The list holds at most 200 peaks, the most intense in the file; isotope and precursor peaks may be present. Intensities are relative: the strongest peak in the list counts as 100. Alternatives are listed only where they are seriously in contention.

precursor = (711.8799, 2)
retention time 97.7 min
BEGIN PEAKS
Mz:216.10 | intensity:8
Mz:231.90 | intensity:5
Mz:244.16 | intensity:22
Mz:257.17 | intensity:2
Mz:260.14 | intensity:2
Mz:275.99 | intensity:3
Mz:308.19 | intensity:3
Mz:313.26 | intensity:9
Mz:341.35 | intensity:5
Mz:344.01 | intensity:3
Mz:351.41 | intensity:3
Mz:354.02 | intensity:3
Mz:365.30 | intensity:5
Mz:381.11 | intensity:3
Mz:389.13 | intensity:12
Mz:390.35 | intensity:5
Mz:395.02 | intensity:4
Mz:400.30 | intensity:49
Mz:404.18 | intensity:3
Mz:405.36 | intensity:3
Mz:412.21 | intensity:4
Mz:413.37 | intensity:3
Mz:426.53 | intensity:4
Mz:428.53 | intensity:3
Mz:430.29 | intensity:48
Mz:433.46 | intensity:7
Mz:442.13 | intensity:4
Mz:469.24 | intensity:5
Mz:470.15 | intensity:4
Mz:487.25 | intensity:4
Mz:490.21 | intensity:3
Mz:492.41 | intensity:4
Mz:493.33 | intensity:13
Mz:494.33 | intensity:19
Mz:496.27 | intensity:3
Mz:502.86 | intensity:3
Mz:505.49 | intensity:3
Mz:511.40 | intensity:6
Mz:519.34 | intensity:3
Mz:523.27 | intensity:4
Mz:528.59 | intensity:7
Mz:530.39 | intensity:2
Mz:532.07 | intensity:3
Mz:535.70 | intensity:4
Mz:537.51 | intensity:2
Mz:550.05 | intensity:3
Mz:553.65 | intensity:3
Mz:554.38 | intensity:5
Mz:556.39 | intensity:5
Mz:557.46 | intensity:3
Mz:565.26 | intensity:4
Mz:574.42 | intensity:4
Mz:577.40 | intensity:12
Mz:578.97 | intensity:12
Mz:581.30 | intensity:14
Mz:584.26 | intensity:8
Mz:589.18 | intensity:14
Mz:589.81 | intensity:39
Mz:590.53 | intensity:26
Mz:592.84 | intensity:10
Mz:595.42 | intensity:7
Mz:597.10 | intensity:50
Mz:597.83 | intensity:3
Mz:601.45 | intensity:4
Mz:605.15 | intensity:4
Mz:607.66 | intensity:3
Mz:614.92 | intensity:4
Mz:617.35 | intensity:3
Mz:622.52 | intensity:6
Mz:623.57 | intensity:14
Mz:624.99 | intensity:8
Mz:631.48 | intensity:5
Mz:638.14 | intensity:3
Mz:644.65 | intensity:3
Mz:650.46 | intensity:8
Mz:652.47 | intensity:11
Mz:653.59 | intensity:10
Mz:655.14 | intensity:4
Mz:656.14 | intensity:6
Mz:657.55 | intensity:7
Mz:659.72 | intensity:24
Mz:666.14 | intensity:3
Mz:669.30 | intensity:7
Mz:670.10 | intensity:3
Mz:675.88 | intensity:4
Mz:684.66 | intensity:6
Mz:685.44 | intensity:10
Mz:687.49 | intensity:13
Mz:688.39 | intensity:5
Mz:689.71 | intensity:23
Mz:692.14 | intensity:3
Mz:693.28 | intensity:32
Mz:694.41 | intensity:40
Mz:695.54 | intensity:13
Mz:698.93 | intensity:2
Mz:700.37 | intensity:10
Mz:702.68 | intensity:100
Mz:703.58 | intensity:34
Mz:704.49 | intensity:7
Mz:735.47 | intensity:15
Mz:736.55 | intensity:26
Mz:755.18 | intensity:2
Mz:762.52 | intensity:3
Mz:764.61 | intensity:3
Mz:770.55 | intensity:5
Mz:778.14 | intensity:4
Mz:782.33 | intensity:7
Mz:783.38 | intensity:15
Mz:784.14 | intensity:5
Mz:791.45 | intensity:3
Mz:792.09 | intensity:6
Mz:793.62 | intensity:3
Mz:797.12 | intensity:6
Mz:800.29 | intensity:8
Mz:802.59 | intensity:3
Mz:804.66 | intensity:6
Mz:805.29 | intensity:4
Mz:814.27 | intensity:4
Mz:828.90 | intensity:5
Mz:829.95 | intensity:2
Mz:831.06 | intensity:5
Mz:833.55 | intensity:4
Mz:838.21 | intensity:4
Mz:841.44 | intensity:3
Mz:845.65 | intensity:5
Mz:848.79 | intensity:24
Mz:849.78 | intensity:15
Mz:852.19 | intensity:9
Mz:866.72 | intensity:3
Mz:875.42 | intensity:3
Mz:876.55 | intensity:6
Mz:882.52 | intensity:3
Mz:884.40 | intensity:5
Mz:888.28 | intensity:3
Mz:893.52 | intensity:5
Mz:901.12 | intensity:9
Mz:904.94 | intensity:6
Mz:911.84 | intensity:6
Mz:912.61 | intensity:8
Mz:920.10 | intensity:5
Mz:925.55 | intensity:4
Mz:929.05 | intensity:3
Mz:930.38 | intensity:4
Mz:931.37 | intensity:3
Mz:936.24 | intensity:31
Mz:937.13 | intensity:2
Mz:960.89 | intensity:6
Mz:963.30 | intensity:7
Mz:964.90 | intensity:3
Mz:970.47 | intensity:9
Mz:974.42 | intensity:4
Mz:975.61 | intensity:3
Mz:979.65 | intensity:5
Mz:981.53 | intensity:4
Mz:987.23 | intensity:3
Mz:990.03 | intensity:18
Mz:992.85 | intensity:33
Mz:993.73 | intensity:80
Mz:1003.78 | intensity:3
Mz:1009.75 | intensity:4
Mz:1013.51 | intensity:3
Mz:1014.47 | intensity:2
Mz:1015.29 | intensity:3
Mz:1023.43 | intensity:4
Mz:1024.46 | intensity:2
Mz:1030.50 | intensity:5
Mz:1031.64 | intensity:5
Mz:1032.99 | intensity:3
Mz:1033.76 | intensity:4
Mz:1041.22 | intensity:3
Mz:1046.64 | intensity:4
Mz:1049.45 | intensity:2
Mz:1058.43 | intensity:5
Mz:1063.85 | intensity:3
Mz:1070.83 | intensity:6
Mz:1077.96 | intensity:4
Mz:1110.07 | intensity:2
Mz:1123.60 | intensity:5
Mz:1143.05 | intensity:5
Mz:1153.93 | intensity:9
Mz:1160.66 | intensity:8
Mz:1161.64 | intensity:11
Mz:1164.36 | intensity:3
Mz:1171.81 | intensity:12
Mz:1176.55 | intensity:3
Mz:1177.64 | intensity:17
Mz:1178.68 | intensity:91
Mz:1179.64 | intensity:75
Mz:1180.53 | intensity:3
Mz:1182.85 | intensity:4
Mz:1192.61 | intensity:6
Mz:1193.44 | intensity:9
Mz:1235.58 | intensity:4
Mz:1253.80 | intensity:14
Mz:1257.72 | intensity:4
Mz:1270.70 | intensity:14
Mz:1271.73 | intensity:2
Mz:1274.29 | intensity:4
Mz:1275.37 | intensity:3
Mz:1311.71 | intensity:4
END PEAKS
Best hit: NEWGSLLEELVK[+6.0201]
Est. probability: 0.99
Formula: C58[13C]6H101N15O21; Mass error: -3.2 ppm; Intensity explained: 24%; Bond coverage: 9 of 11; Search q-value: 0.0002; Protein match: ATP-dependent 6-phosphofructokinase, liver type (Pfkl, P12382); Precursor neutral mass: 1421.745 Da; Order not fixed by the main ion series: N1-E2, S5-L6
Explained peaks:
b2 244.16
y3 365.30
b3-H2O 412.21
b3 430.29
b4 487.25
y4 494.33
y10 2+ 590.53
y5 623.57
b6 687.49
b6 iso1 688.39
parent-H2O 2+ 702.68
y6 736.55
b7-NH3 783.38
y9 993.73
y10-H2O 1161.64
b10 1171.81
b11-NH3 1253.80
b11 1270.70
b11 iso1 1271.73

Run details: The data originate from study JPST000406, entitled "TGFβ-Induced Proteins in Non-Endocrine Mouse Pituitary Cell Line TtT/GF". The sample is from Mus musculus. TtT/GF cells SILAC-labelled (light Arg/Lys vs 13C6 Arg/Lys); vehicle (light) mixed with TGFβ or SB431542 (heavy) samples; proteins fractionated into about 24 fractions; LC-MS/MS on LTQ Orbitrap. The sample: strain: TtT/GF; material: cultured cells; silac mix: vehicle (light) and TGFβ (heavy); fraction: fraction 2. Protease for the digest: trypsin. For these measurements the instrument was LTQ Orbitrap. Low-resolution MS/MS; allow 0.5 m/z on fragment masses.